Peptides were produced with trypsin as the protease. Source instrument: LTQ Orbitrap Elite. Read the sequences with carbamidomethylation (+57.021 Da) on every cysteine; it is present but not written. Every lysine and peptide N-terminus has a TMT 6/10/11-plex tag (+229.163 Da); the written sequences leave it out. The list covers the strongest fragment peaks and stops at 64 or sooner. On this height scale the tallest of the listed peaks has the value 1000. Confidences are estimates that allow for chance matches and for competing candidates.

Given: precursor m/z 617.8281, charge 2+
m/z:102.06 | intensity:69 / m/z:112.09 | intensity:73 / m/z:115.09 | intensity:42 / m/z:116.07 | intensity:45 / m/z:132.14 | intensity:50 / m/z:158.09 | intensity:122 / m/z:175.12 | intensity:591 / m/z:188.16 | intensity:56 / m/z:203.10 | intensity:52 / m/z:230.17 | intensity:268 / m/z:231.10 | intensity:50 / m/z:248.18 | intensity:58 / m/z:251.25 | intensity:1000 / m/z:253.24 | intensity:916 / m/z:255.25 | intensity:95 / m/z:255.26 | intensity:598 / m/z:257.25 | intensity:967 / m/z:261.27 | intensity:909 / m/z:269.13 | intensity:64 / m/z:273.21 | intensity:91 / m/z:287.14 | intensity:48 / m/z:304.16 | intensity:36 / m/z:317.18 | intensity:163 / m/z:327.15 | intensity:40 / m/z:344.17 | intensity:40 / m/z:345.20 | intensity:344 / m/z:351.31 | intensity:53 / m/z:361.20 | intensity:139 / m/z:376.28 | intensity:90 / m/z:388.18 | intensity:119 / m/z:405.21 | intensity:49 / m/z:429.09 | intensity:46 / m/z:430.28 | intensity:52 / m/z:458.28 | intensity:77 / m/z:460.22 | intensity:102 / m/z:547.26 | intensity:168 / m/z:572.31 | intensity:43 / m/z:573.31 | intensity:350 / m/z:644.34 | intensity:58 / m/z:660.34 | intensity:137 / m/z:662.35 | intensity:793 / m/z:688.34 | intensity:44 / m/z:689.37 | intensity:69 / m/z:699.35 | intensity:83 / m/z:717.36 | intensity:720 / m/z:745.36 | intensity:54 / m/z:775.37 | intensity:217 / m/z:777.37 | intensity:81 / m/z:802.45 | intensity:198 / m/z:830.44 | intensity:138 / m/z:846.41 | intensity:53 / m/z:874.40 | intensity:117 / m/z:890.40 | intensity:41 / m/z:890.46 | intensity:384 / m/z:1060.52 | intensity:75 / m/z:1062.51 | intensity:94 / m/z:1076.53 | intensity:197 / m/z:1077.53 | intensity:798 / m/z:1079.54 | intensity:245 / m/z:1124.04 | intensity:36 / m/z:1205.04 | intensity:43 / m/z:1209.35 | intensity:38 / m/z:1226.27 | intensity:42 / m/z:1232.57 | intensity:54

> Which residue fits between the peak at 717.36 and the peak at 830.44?
The gap amounts to 113.08; the matching residue is leucine or isoleucine (L/I) at residue mass 113.08.

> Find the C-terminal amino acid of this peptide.
Arginine [R].

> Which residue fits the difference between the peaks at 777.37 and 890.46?
Difference 113.09, in line with leucine or isoleucine (L/I) (residue mass 113.08).

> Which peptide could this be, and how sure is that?
DIDSGITER [very strong]

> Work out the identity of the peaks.
175.12 = y1 | 304.16 = y2 | 405.21 = y3 | 662.35 = y6 | 777.37 = y7 | 890.46 = y8 | 345.20 = b1 | 458.28 = b2 | 573.31 = b3 | 660.34 = b4 | 717.36 = b5 | 830.44 = b6 | 158.09 = y1-NH3 | 287.14 = y2-NH3 | 388.18 = y3-NH3 | 644.34 = y6-H2O | 699.35 = b5-H2O | 430.28 = a2 | 689.37 = a5 | 802.45 = a6 | 102.06 = imm(E) | 112.09 = imm(R-NH3) | 230.17 = whole tag

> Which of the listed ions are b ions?
b1, b2, b3, b4, b5 and b6.